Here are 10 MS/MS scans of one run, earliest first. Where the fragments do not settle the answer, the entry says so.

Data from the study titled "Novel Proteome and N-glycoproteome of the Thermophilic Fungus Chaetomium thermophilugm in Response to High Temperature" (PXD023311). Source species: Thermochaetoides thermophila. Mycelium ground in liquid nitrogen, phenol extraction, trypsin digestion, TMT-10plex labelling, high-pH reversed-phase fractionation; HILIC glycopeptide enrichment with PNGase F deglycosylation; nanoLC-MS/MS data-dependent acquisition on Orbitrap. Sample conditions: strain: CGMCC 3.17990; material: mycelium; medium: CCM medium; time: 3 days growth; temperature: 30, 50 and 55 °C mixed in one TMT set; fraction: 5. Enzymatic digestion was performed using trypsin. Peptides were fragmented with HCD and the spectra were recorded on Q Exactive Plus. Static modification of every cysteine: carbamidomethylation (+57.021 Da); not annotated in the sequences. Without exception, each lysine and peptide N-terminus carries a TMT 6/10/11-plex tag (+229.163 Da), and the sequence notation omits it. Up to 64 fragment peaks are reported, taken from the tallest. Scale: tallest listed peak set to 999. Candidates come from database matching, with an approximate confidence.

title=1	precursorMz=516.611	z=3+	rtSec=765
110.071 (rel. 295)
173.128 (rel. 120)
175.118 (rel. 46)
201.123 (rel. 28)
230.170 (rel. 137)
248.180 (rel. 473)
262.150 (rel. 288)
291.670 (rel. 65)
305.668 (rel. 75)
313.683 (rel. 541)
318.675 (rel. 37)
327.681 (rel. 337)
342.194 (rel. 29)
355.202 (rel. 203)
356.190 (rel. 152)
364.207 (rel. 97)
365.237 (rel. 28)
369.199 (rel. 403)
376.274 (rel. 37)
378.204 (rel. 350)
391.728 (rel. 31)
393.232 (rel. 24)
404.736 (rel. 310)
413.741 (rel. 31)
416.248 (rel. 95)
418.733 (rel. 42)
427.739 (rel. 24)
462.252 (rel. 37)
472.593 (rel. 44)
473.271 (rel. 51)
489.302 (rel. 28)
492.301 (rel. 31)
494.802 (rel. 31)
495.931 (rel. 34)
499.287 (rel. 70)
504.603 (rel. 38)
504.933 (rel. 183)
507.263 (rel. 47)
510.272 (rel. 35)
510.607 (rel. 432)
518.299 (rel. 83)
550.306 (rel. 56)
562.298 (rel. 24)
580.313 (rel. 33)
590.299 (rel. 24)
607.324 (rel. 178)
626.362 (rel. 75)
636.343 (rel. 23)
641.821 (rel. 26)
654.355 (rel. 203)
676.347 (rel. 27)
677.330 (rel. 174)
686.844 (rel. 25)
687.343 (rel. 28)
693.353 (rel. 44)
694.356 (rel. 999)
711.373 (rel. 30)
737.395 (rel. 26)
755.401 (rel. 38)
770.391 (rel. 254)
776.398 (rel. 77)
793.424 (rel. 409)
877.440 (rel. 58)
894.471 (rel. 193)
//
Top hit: no reliable match

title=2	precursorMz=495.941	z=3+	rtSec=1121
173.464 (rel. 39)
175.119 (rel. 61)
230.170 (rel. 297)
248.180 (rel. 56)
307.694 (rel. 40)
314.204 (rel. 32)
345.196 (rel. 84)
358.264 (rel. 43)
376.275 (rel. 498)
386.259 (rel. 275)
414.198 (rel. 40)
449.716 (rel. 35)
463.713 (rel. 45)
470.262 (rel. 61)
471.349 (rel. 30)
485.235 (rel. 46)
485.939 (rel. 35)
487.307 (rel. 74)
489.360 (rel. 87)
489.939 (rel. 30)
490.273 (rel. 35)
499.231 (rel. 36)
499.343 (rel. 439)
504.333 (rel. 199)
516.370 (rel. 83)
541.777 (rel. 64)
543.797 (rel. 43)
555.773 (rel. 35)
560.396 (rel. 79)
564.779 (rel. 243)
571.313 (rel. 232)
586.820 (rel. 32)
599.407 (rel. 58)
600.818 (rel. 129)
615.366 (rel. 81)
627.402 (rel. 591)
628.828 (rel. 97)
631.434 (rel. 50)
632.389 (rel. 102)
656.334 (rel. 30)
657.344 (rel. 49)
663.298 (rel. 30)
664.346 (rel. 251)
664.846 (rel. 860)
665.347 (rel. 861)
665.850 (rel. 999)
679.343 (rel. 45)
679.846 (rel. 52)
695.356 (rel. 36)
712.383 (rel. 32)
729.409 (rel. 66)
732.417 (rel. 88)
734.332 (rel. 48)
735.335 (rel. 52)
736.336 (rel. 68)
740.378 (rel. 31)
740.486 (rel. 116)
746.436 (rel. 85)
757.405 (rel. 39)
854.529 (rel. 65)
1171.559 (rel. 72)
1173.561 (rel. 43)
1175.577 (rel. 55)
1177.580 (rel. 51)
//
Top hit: unidentified

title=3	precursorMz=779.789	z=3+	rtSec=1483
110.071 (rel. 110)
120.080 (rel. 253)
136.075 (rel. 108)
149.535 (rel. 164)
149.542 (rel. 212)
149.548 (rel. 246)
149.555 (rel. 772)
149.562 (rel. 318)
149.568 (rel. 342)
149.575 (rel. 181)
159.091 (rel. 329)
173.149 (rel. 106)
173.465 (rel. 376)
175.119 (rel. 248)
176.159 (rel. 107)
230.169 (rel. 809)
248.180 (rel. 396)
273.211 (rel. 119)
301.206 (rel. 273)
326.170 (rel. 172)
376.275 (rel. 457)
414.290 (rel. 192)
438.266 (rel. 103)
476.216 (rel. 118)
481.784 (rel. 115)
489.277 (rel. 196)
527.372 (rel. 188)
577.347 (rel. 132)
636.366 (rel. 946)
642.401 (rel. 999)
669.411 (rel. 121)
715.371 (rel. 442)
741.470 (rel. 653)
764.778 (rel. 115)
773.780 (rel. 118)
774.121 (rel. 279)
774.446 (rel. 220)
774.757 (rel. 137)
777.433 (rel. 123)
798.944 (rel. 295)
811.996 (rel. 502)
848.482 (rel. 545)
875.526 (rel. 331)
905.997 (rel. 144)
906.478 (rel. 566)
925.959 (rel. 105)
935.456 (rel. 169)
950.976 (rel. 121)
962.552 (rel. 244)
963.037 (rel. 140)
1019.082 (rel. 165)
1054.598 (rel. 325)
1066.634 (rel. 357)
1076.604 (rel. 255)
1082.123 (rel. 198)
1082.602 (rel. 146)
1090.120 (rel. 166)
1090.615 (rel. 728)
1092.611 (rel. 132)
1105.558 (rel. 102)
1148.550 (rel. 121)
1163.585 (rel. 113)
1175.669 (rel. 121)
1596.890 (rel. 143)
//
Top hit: no peptide assigned

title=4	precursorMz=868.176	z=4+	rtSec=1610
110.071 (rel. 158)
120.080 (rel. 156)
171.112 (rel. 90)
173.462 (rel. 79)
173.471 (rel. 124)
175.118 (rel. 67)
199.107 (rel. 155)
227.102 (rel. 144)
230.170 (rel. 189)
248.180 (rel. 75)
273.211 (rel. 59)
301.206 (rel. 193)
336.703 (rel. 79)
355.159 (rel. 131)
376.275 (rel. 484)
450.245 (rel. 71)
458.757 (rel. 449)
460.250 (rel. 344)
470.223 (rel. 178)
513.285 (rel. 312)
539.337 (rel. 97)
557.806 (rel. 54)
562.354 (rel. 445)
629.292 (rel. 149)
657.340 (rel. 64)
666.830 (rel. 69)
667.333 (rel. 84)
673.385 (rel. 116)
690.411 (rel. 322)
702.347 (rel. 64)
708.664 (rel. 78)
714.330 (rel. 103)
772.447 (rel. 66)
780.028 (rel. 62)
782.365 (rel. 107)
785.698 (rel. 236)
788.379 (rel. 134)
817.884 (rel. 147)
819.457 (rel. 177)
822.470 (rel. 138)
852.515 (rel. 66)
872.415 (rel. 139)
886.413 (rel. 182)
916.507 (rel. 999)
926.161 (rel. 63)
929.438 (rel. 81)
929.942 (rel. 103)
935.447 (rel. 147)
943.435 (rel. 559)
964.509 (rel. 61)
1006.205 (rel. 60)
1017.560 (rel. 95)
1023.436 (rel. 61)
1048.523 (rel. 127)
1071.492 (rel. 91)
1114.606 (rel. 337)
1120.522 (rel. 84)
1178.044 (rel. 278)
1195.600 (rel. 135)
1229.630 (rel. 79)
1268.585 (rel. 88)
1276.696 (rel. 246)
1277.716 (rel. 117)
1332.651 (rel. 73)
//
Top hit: APN[+0.9840]GSMFLFHACAHNPTGVDPTPEQWK picked at isotope +1
Certainty: very likely
Other candidates: none close
Modifications: deamidation on N3
Molecular formula: C150[13C]8H232N38[15N]2O44S2
Share of listed intensity explained: 78%
Protein's organism: Chaetomium thermophilum
Assignments:
110.071  imm. H
120.080  imm. F
171.112  internal PT-CO
199.107  internal PT
227.102  internal PE
230.170  whole tag
273.211  a1
301.206  b1
355.159  internal PEQ
376.275  y1
450.245  y5-NH3^2
458.757  y5^2
470.223  internal PTGVD
513.285  b3
557.806  y7^2
562.354  y2
629.292  b15^3
657.340  b5
666.830  b10^2
667.333  b10^2 13C
673.385  y3-NH3
690.411  y3
702.347  b11^2
714.330  b18^3
782.365  b12^2
785.698  b20^3
788.379  b6
817.884  b13^2
819.457  y4
886.413  b14^2
916.507  y5
935.447  b7
943.435  b15^2
1017.560  y6
1048.523  b8
1114.606  y7
1120.522  b19^2
1178.044  b20^2
1195.600  b9
1229.630  y8
1268.585  b22-NH3^2
1332.651  b10

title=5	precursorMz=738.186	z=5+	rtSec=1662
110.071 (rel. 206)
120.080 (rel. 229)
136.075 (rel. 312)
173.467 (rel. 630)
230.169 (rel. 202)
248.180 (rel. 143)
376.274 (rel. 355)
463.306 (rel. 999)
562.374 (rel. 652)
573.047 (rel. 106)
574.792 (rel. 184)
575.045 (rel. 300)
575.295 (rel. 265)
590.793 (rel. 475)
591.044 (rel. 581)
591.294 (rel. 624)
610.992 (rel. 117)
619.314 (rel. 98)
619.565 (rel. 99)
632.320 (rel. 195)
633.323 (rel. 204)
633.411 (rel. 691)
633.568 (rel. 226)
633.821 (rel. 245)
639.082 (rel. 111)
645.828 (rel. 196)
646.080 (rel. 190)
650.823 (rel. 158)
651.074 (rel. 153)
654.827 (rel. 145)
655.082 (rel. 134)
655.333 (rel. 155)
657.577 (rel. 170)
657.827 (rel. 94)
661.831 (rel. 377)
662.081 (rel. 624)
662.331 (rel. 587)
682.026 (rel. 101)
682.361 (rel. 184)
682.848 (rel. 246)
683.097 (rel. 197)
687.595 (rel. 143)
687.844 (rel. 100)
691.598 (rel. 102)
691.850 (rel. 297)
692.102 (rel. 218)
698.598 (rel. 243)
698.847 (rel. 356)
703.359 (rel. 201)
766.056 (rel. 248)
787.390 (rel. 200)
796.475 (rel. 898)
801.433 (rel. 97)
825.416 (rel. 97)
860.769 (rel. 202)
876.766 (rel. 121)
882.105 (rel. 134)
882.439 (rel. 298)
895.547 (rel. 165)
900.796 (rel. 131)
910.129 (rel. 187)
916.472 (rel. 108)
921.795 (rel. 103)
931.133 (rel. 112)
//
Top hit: FPM[+15.9949]RPDRPTWHLDVNHDLGNFVYAVSK picked at isotope +1
Certainty: likely
Other candidates: none close
Assignments:
110.071  imm. H
120.080  imm. F
136.075  imm. Y
230.169  whole tag
376.274  y1
463.306  y2
562.374  y3
632.320  b13^3
633.411  y4
703.359  b15^3
787.390  b17^3
796.475  y5
825.416  b11-NH3^2
882.105  b20^3
882.439  b20^3 13C
895.547  y6
931.133  b21^3

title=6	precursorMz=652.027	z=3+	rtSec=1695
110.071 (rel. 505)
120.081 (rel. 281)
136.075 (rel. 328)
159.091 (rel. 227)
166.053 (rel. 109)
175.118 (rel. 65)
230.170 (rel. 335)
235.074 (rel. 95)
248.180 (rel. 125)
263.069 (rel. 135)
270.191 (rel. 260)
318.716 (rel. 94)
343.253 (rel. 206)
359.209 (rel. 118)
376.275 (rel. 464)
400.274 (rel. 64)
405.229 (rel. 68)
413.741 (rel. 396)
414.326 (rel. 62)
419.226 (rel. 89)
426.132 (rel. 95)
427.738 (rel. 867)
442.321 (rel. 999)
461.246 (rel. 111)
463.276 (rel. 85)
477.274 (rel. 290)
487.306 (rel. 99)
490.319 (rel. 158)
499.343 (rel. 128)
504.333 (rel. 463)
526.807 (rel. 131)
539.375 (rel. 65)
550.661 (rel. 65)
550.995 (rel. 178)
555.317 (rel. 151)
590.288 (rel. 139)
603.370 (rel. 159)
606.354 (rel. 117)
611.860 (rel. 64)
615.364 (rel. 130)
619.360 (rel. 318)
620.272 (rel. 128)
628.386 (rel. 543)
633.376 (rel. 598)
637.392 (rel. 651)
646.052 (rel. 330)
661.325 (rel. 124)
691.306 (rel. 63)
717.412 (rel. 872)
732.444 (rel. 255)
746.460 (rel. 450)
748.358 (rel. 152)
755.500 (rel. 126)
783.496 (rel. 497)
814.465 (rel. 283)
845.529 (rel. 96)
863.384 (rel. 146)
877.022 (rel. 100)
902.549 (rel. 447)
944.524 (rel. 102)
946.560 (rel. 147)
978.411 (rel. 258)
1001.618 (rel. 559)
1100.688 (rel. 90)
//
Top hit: IVPPFYN[+0.9840]M[+15.9949]IEQK
Certainty: very likely
Other candidates: IVPPFYNM[+15.9949]IEQK picked at isotope +1 (long shot)
Modifications: deamidation on N7 and oxidation on M8
Molecular formula: C86[13C]8H146N16[15N]2O24S
Share of listed intensity explained: 35%
Protein's organism: Chaetomium thermophilum
Assignments (first sequence):
120.081  imm. F
136.075  imm. Y
230.170  whole tag
343.253  b1
376.275  y1
414.326  a2
426.132  internal YN[+0.9840]M[+15.9949]
442.321  b2
487.306  y2-NH3
504.333  y2
539.375  b3
615.364  y3-H2O
620.272  internal PPFYN[+0.9840]
633.376  y3
746.460  y4
755.500  a5
783.496  b5
944.524  y6-CH4SO
946.560  b6

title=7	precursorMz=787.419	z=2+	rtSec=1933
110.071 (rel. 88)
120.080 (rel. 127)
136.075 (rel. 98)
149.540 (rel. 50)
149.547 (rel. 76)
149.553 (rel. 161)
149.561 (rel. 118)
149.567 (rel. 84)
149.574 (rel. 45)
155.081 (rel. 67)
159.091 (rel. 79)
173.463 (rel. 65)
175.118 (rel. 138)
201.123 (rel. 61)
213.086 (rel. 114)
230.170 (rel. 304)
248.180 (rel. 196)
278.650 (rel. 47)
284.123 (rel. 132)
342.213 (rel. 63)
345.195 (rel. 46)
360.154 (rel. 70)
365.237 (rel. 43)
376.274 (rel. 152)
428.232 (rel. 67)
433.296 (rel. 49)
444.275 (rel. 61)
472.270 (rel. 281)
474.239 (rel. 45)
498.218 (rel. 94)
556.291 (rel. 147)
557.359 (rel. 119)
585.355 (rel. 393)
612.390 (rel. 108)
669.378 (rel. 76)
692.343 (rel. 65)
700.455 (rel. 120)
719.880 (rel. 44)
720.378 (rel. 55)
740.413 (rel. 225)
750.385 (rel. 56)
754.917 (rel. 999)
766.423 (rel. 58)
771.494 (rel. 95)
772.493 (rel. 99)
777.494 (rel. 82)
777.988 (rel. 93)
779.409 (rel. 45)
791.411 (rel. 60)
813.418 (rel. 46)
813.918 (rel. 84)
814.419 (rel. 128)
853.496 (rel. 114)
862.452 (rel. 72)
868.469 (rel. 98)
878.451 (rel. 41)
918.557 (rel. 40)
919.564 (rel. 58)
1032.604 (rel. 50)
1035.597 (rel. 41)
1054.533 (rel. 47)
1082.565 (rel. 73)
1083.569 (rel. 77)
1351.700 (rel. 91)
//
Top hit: DEFAVAM[+15.9949]YLIR picked at isotope +1
Certainty: likely
Other candidates: none close
Assignments:
120.080  imm. F
136.075  imm. Y
175.118  y1
230.170  whole tag
345.195  b1
474.239  b2
692.343  b4
754.917  prec-CH4SO^2
791.411  b5
862.452  b6
1035.597  y9-CH4SO
1082.565  y9-NH3
1083.569  y9-NH3 13C

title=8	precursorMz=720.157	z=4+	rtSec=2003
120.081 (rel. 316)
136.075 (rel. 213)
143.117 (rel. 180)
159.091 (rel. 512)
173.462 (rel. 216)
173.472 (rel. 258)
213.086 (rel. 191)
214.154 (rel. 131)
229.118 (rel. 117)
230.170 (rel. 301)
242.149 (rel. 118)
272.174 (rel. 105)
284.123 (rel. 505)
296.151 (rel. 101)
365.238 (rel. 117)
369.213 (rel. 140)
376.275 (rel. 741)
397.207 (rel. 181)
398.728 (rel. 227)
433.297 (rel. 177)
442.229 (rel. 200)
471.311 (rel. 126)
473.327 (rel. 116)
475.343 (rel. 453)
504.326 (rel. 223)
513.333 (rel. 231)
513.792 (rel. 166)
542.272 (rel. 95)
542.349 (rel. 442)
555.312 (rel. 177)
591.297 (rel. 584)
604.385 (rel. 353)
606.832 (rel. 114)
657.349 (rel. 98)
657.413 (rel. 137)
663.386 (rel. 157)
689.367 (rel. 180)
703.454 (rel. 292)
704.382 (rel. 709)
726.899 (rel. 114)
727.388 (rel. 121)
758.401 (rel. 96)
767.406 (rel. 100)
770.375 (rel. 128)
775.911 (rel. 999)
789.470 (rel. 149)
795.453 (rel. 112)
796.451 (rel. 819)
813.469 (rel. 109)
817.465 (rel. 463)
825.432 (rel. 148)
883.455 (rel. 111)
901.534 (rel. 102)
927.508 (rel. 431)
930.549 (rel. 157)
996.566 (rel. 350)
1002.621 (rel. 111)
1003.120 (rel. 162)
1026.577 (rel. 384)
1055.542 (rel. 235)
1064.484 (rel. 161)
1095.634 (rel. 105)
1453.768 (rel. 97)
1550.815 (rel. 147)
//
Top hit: QIAPSSNVWLVEDIVSLPADHK picked at isotope +1
Certainty: near certain
Other candidates: none close
Modifications: only the fixed ones
Molecular formula: C125[13C]8H212N30[15N]2O38
Share of listed intensity explained: 37%
Protein's organism: Chaetomium thermophilum
Assignments:
159.091  imm. W
230.170  whole tag
284.123  internal PAD
369.213  internal IAPS
376.275  y1
397.207  internal LPAD
398.728  y5^2
471.311  b2
513.333  y2
542.349  b3
726.899  y11^2
795.453  b6-H2O
796.451  y5
813.469  b6
927.508  b7
996.566  y7
1026.577  b8
1095.634  y8

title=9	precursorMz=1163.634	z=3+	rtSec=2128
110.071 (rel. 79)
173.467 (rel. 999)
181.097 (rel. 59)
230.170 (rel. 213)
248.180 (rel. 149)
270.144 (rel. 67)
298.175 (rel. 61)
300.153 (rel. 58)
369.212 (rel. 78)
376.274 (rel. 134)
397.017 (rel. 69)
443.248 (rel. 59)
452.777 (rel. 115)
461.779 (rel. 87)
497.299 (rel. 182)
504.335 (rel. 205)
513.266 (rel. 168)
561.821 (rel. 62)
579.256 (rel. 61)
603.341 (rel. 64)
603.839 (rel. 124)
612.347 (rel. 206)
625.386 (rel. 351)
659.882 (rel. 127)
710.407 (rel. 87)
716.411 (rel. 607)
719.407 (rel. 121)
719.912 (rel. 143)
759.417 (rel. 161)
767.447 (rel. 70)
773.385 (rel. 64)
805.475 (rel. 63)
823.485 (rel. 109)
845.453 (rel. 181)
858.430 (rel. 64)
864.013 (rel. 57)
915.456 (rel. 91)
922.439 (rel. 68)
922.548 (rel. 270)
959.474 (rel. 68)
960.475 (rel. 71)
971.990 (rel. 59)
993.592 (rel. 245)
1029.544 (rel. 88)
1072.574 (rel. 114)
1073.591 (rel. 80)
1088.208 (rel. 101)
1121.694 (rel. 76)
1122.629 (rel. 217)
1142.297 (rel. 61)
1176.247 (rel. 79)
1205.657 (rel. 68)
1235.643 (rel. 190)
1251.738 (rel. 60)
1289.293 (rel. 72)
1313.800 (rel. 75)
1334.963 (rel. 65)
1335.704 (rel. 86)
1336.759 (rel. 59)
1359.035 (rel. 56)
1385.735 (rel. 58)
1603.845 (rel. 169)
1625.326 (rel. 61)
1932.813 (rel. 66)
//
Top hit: GPQLPTVAETLTLDAFPTAVYNLEPDQK picked at isotope +2
Certainty: very likely
Other candidates: none close
Modifications: only the fixed ones
Molecular formula: C153[13C]8H254N34[15N]2O49
Share of listed intensity explained: 43%
Protein's organism: Chaetomium thermophilum
Assignments:
230.170  whole tag
270.144  internal PTA
298.175  internal PTV
300.153  internal VAE
369.212  internal PTVA
376.274  y1
443.248  internal LTLD
504.335  y2
625.386  b4
716.411  y4
805.475  b6-H2O
823.485  b6
845.453  y5
922.548  b7
960.475  y15-NH3^2
993.592  b8
1072.574  y7
1122.629  b9
1205.657  b10-H2O
1235.643  y8
1336.759  b11
1603.845  y12

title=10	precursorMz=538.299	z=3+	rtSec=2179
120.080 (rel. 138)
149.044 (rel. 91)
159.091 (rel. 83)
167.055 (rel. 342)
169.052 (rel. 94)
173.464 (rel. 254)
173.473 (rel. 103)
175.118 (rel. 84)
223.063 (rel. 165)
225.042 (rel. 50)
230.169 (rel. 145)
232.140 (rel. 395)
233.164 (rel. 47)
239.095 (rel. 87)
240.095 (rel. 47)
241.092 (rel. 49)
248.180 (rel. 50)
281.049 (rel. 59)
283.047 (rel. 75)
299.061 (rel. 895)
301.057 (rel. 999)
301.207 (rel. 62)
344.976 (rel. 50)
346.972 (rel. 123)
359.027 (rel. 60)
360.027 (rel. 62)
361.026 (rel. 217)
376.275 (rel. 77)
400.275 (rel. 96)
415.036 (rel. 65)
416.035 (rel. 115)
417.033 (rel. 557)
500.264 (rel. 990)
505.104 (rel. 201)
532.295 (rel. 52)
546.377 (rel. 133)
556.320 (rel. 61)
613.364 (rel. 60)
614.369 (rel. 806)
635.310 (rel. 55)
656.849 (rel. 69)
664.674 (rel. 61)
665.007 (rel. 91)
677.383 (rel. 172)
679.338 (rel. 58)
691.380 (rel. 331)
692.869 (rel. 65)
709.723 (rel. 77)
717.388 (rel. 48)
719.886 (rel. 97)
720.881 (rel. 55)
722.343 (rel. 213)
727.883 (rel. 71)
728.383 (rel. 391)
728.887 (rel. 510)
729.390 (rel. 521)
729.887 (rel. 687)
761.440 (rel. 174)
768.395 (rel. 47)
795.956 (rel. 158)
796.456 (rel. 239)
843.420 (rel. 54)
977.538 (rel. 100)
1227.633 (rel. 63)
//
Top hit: AVVDFISGVIEGR, carrying a sodium ion in place of a proton (+21.982 Da) at an undetermined site
Certainty: very likely
Other candidates: none close
Protein's organism: Chaetomium thermophilum
Assignments:
120.080  imm. F
175.118  y1
230.169  whole tag
232.140  y2
301.207  b1
400.275  b2
500.264  y9^2
532.295  prec-H2O^3
614.369  b4
635.310  y6-NH3
656.849  y12^2
722.343  y7-NH3
761.440  b5